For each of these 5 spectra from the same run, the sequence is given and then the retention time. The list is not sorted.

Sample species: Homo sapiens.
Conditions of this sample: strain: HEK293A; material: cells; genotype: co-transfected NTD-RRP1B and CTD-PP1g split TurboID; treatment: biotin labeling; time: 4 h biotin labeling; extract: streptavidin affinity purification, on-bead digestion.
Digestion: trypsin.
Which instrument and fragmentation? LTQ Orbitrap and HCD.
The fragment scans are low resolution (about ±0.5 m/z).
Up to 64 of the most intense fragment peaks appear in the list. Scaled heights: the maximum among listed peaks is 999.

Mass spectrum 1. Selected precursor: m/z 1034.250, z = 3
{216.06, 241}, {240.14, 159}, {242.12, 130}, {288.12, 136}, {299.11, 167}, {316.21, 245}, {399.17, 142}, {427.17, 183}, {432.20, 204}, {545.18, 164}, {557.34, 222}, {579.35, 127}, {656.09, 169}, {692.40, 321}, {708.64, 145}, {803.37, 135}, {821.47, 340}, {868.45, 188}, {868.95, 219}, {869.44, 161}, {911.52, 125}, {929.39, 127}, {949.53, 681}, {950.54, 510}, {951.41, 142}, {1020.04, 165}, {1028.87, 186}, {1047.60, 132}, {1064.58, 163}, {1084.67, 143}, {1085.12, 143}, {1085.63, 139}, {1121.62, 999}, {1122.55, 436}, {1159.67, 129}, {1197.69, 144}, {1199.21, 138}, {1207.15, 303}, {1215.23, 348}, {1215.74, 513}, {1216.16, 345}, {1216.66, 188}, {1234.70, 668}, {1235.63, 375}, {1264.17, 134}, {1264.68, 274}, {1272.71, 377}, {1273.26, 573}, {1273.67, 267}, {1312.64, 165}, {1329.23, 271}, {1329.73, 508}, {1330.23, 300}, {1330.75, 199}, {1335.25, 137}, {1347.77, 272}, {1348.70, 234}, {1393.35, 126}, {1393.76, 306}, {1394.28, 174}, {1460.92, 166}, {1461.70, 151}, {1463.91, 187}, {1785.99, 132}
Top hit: WEKLDNFINRPVKLIIGDKEIFGISR, probability 0.99
Peak annotations:
432.20  y4
579.35  y5
692.40  y6
821.47  y7
949.53  y8
1064.58  y9
1121.62  y10
1234.70  y11
1347.77  y12
1460.92  y13
1084.67  y19^2
1215.23  y21^2
1272.71  y22^2
1329.23  y23^2
1393.76  y24^2
929.39  y24^3
316.21  b2
557.34  b4
1335.25  b22^2
1463.91  b25^2
803.37  y7-18
1047.60  y9-17
427.17  b3-17
288.12  a2
868.95  b14-17^2 or b14-18^2
950.54  y8 13C
1122.55  y10 13C
1235.63  y11 13C
1348.70  y12 13C
RT: 34.4 min

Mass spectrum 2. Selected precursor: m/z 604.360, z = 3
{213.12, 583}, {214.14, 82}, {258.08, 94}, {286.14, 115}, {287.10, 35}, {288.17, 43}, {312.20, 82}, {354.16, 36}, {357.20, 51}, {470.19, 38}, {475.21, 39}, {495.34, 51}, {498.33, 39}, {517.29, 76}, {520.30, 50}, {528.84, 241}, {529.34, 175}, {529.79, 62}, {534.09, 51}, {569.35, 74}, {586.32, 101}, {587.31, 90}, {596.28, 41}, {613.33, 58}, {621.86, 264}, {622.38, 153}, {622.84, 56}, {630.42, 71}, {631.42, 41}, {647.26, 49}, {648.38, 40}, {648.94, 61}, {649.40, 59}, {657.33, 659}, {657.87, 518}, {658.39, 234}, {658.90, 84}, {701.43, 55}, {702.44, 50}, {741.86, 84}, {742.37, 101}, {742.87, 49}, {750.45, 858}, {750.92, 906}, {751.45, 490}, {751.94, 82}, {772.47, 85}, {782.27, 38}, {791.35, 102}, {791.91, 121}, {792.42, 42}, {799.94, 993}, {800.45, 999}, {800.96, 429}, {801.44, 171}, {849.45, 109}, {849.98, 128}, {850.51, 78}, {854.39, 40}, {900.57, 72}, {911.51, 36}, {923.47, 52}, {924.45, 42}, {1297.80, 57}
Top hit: LVVWAADRQAALTKLR, probability 0.99
Peak annotations:
288.17  y2
517.29  y4
630.42  y5
701.43  y6
772.47  y7
900.57  y8
528.84  y9^2
586.32  y10^2
621.86  y11^2
657.33  y12^2
750.92  y13^2
800.45  y14^2
849.98  y15^2
213.12  b2
312.20  b3
498.33  b4
569.35  b5
911.51  b8
741.86  y13-18^2 or y13-17^2
791.35  y14-18^2 or y14-17^2
RT: 27.3 min

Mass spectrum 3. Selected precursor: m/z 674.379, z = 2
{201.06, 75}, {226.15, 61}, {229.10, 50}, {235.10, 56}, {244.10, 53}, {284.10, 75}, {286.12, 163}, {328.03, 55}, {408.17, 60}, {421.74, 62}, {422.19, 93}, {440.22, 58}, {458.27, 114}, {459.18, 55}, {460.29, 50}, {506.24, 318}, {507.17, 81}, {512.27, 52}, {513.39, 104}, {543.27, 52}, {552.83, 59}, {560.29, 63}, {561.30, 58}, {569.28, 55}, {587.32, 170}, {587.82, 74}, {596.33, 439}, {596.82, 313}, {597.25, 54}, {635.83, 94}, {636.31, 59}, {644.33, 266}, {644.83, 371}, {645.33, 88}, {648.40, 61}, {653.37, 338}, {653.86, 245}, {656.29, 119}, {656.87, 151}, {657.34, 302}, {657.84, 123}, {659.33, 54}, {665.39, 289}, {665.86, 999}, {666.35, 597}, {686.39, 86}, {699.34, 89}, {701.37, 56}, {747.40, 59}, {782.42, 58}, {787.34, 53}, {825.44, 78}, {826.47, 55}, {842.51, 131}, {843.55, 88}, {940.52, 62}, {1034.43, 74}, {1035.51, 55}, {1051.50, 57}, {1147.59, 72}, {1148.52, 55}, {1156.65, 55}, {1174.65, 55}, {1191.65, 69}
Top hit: RSFDVREVIAR, probability 0.99
Peak annotations:
458.27  y4
842.51  y7
422.19  y7^2
552.83  y9^2
1191.65  y10
596.33  y10^2
244.10  b2
506.24  b4
229.10  y2-17
440.22  y4-18
569.28  y5-18
825.44  y7-17
940.52  y8-17
1174.65  y10-17
226.15  b2-18
1156.65  b10-17
587.32  y5 or b5-18
665.39  precursor-18^2
666.35  precursor-17^2
507.17  b4 13C
843.55  y7 13C
RT: 22.9 min

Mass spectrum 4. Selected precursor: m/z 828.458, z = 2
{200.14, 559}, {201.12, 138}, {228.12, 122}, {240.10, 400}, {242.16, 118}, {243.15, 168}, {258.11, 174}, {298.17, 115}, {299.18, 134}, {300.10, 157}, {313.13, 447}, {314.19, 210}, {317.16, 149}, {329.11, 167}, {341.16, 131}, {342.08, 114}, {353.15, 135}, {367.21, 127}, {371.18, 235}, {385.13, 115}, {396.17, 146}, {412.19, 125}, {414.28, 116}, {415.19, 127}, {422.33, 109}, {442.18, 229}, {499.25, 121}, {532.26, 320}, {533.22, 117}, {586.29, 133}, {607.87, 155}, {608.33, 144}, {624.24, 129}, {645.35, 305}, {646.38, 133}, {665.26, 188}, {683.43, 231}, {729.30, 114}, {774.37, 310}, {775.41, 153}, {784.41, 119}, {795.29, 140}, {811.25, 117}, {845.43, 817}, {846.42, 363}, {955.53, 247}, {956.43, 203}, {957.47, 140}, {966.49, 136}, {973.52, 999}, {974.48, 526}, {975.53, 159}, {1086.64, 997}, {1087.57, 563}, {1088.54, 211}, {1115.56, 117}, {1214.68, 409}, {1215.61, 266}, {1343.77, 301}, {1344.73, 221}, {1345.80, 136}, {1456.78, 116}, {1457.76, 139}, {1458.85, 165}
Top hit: AQLEKLQAEISQAAR, probability 0.99
Peak annotations:
317.16  y3
532.26  y5
645.35  y6
774.37  y7
845.43  y8
973.52  y9
1086.64  y10
1214.68  y11
607.87  y11^2
1343.77  y12
1456.78  y13
200.14  b2
313.13  b3
442.18  b4
683.43  b6
228.12  y2-18
299.18  y3-18
300.10  y3-17
955.53  y9-18
414.28  a4 or y8-18^2
533.22  y5 13C
646.38  y6 13C
775.41  y7 13C
846.42  y8 13C
974.48  y9 13C
1087.57  y10 13C
1215.61  y11 13C
1344.73  y12 13C
RT: 27.9 min

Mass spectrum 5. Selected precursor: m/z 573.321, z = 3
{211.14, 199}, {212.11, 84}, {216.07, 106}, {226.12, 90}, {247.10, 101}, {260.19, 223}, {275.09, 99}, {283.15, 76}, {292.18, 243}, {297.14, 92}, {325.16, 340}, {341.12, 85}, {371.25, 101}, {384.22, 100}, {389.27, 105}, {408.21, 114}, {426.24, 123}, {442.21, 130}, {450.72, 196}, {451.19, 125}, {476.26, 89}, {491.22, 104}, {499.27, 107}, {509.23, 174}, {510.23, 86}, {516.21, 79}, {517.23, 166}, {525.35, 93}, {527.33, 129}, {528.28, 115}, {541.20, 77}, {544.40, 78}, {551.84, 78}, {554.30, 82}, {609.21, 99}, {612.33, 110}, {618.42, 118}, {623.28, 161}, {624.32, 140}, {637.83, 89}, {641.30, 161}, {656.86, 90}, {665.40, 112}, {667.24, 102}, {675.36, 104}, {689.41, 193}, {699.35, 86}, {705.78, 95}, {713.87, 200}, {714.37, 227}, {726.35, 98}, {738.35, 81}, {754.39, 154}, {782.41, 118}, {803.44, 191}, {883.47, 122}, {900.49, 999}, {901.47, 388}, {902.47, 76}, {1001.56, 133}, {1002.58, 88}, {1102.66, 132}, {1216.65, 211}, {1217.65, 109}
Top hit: YKPLNTTPNATKEIK, probability 0.99
Peak annotations:
260.19  y2
389.27  y3
517.23  y4
618.42  y5
689.41  y6
803.44  y7
900.49  y8
450.72  y8^2
1001.56  y9
1102.66  y10
551.84  y10^2
1216.65  y11
714.37  y13^2
292.18  b2
883.47  y8-17
275.09  b2-17
699.35  b6-18
371.25  y3-18 or b3-18
665.40  y12^2 or b12^2
901.47  y8 13C
1002.58  y9 13C
1217.65  y11 13C
RT: 16.2 min